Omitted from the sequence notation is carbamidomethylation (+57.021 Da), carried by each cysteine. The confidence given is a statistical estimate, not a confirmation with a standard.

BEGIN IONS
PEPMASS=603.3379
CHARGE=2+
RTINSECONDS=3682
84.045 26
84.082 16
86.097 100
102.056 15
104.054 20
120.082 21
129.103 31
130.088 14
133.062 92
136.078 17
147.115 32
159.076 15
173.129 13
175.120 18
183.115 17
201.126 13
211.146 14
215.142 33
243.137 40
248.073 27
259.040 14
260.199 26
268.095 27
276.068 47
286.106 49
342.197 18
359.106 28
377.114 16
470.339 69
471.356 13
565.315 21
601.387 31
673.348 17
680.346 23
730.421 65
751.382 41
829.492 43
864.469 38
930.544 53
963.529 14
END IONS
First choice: ELVLADGSFVR, probability 0.99
Calculated mass: 1204.6452 Da
Precursor mass error: +13.3 ppm
Matched intensity: 33%
Backbone bonds with an ion: 6 of 10
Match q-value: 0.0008
Observed mass: 1204.661 Da
Specificity: one end was not made by the enzyme
Order not fixed by the main ion series: E1-L2, G7-V10
Peaks accounted for:
86.097  immonium L/I
751.382  y7+
243.137  b2+
864.469  y8+
215.142  a2+
84.045  immonium E-H2O
680.346  y6+
120.082  immonium F
565.315  y5+
342.197  b3+
175.120  y1+
102.056  a1+
963.529  y9+

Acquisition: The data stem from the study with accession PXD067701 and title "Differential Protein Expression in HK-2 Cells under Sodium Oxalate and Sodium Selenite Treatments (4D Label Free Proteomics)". The sample analysed here came from Homo sapiens. Digestion was done with trypsin. MS instrument: Q Exactive | fragmentation: HCD.